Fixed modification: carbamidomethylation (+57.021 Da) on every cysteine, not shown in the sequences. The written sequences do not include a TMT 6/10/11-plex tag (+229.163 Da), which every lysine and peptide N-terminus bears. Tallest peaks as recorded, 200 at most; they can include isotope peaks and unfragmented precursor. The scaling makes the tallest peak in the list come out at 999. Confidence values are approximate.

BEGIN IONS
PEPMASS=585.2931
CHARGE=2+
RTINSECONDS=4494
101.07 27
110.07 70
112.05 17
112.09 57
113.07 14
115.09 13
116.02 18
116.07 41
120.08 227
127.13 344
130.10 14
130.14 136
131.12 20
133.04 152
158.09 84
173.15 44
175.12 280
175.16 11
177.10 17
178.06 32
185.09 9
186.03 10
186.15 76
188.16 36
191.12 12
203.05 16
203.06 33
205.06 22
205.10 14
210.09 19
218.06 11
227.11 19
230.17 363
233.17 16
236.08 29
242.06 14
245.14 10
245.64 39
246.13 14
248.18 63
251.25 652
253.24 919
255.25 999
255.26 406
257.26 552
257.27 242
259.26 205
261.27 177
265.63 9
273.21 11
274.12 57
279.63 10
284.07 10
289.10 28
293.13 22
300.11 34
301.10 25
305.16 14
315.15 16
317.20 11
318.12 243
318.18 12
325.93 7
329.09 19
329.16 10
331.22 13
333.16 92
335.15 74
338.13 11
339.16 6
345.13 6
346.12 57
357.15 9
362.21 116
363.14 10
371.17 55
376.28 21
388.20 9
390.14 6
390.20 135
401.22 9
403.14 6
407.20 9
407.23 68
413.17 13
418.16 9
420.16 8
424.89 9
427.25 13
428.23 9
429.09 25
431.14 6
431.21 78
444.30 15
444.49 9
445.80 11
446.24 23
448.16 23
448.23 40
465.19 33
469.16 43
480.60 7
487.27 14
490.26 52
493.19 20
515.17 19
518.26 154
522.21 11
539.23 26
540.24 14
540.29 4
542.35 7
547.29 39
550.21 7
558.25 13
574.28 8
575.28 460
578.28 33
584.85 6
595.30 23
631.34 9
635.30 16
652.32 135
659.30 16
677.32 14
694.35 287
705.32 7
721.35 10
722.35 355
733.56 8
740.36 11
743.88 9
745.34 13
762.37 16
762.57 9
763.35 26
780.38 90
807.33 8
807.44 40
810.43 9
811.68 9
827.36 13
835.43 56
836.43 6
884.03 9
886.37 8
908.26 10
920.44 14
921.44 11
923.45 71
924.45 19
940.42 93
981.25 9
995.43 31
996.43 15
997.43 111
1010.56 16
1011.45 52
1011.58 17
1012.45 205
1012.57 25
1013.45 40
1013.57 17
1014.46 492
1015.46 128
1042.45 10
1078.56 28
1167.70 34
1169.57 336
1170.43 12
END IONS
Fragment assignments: 175.12 y1 +R, 335.15 y2 +C, 448.23 y3 +L, 595.30 y4 +F, 652.32 y5 +G, 780.38 y6 +Q, 390.20 b1 +C, 518.26 b2 +Q, 575.28 b3 +G, 722.35 b4 +F, 835.43 b5 +L, 158.09 y1-NH3, 318.12 y2-NH3, 431.21 y3-NH3, 578.28 y4-NH3, 635.30 y5-NH3, 763.35 y6-NH3, 558.25 b3-NH3, 705.32 b4-NH3, 362.21 a1, 490.26 a2, 547.29 a3, 694.35 a4, 807.44 a5, 1169.57 precursor, 318.18 int GFL, 333.16 int QGF, 446.24 int QGFL, 101.07 imm. Q, 112.09 imm. R-NH3, 120.08 imm. F, 133.04 imm. C(cam), 230.17 whole tag, 127.13 reporter ion, 130.14 reporter ion, 836.43 b5 13C
Sequences that fit:
* CQGFLCR	near certain, 99%
Modifications: only the fixed ones | Molecular formula: C46[13C]4H81N14[15N]O13S2 | Calculated monoisotopic mass: 1168.5684 Da | Precursor error: +2.8 ppm | Share of listed intensity explained: 38% | Backbone bonds with an ion: 6 of 6 | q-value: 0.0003 | Source protein: Xanthine dehydrogenase/oxidase (A0A3Q2CXN6) | Residues: 913-919 | Organism: Cyprinodon variegatus | Residues the ladder does not order: none

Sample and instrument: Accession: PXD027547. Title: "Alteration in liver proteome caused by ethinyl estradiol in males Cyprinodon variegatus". The biological material was derived from Cyprinodon variegatus. Sample conditions: run type: fraction series; material: liver; sex: male; TMT mix: 5 ethinyl estradiol 100 ng/L pools and 5 solvent control (DMSO) pools; time: 7 days exposure. The proteins were cleaved with trypsin. Instrument of acquisition: LTQ Orbitrap Elite.